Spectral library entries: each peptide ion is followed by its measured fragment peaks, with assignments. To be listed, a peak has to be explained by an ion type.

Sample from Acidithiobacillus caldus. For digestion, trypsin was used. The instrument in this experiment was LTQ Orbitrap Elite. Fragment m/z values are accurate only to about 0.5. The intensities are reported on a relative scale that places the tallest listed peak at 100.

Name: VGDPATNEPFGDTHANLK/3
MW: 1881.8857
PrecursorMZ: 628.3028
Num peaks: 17
272.05 18 b3
342.17 4 y6++
369.11 1 b4
440.22 5 b5
445.18 4 y4
537.95 60 y15+++
550.29 19 y10++
576.61 20 y16+++
671.87 7 y12++
683.31 2 y6
722.34 11 y13++
757.91 9 y14++
797.39 10 y15-H2O++
806.41 100 y15++
863.96 14 y16++
892.46 21 y17++
1099.60 4 y10
Confidence: 99%